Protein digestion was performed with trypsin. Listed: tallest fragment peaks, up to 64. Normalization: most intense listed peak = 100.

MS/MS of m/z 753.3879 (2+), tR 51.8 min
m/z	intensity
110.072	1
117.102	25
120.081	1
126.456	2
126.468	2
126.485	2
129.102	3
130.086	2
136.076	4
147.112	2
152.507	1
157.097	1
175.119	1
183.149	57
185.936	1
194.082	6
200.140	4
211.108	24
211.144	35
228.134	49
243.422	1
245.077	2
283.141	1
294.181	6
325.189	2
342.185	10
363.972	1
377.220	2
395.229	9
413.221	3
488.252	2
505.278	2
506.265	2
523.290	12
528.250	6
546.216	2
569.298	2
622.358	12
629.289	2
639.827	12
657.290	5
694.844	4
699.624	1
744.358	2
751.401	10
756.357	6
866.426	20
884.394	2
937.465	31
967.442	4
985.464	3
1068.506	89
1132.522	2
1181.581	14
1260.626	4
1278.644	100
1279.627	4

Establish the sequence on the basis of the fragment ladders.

Precursor at m/z 753.3879 and 2+, hence neutral mass 1504.761 Da.

We read the y series from the C-terminus, starting from water plus a proton (19.018):
y1 147.112: +128.094 = K
y2 294.181: +147.069 = F
y3 395.229: +101.048 = T
y4 523.290: +128.061 = Q
y5 622.358: +99.068 = V
y6 751.401: +129.043 = E
y7 866.426: +115.025 = D
y8 937.465: +71.039 = A
y9 1068.506: +131.041 = M
y10 1181.581: +113.075 = L/I
y11 1278.644: +97.063 = P
Last y ion to MH+: 227.12 = a gap that fits A + R, or L/I + N, or Q + V (order open)

b ladder (N-terminus first), start = proton (1.007):
b2 228.134: +227.127 = a gap that fits A + R, or L/I + N, or Q + V (order open)
b3 325.189: +97.055 = P

Putting the steps together: {227.127}PLMADEVQTFK. This is not a full sequence. Leu and Ile weigh the same, so both are written L.

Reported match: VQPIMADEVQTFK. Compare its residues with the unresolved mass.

227.127 = VQ (calculated 227.127)
The whole peptide comes to 1504.760 Da, against 1504.761 measured.

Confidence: high, 99%
Identified fragments: {"y1": 147.11, "y2": 294.18, "y3": 395.23, "y4": 523.29, "y5": 622.36, "y6": 751.40, "y7": 866.43, "y8": 937.47, "y9": 1068.51, "y10": 1181.58, "y11": 1278.64, "y11²⁺": 639.83, "b2": 228.13, "b3": 325.19, "y1-H2O": 129.10, "y1-NH3": 130.09, "y3-H2O": 377.22, "y4-H2O": 505.28, "y4-NH3": 506.27, "y11-H2O": 1260.63, "y12-H2O²⁺": 694.84, "b2-NH3": 211.11, "a2": 200.14, "internal PI-CO": 183.15, "internal PI": 211.14, "internal DE": 245.08, "internal PIM": 342.19, "internal PIMA": 413.22, "internal PIMAD": 528.25, "internal PIMADE": 657.29, "immonium F": 120.08}